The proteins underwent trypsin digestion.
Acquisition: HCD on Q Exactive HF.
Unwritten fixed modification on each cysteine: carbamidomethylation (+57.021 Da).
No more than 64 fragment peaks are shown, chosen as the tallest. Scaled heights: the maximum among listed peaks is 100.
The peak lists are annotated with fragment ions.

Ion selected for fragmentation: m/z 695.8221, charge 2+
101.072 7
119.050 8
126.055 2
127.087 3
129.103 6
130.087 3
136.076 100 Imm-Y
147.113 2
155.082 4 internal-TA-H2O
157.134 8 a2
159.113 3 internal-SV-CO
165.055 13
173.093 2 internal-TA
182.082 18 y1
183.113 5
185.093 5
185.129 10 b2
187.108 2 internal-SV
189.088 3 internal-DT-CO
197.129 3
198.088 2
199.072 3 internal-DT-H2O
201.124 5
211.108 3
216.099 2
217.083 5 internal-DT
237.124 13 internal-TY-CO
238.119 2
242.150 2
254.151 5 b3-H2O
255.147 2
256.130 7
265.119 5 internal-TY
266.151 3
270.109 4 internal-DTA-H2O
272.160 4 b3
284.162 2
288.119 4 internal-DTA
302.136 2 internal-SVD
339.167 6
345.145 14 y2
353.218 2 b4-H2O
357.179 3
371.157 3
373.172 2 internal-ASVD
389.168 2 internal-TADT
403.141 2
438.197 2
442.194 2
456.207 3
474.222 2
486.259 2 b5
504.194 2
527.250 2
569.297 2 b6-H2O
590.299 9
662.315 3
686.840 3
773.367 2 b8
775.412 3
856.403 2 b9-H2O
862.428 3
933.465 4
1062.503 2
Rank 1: IASVDTADTATYY (prob. 0.99)
Calculated mass: 1389.6300 Da | Precursor error: -0.2 ppm | Explained intensity: 61% | Backbone bonds with an ion: 6 of 12 | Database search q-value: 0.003 | Precursor neutral mass: 1389.630 Da | Termini: one end was not made by the enzyme | Residues the ladder does not order: I1-A2, V4-D5, T6-D8, T9-T11